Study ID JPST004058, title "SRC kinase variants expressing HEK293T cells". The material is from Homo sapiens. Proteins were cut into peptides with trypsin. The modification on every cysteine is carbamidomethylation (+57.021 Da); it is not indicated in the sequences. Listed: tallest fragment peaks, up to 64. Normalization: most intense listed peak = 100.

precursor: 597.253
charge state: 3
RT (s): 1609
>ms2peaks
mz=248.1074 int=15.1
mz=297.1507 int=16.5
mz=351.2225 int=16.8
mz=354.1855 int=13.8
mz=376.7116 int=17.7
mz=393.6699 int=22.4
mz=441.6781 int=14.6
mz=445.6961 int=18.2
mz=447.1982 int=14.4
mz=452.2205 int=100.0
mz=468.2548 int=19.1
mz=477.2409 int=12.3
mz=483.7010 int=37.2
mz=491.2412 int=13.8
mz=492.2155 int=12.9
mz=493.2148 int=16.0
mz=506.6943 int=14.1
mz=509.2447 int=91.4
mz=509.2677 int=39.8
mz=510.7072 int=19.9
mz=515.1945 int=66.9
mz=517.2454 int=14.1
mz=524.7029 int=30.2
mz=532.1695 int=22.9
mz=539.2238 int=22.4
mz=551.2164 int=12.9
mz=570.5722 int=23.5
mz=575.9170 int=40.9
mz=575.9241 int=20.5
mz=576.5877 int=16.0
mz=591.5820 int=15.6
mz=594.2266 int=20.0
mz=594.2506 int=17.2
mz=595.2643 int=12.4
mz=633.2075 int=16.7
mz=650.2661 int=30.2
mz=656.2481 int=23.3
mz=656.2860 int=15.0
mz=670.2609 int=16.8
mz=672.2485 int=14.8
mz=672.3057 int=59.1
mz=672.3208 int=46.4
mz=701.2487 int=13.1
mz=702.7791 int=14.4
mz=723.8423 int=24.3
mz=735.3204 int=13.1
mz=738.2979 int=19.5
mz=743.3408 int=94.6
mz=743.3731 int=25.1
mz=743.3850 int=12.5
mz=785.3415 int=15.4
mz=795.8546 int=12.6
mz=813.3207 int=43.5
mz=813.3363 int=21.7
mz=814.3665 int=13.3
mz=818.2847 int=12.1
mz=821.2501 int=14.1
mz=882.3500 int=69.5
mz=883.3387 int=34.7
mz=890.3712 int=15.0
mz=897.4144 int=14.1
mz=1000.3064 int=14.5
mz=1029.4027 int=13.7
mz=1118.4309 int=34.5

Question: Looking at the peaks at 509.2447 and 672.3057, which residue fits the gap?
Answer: The observed gap, 163.0610, agrees with the residue mass of tyrosine (Y), 163.0633.

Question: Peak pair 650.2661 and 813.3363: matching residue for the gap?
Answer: The gap is 163.0702, which matches tyrosine (Y), residue mass 163.0633.

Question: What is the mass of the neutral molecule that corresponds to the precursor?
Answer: 1788.737 Da; that is (m/z − 1.00728) times 3.

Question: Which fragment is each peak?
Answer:
b7-H2O++: 441.6781
y8++: 445.6961
y4: 452.2205
y5-NH3: 492.2155
y5: 509.2447
b8-H2O++: 515.1945
p-CH4SO+++: 575.9170
p-NH3+++: 591.5820
b5: 650.2661
y6: 672.3057
y7: 743.3408
b6: 813.3363
b7-H2O: 882.3500
y8: 890.3712
b9: 1118.4309

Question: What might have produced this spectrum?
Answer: IHVY[Phospho]GYSM[Oxidation]AYGPAQH (highly likely, 95%)

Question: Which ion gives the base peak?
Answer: The ion y4 accounts for m/z 452.2205: the last 4 residues (PAQH), charge 1+.

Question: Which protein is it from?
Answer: 14 kDa phosphohistidine phosphatase (PHPT1, Q9NRX4), residues 88 to 102.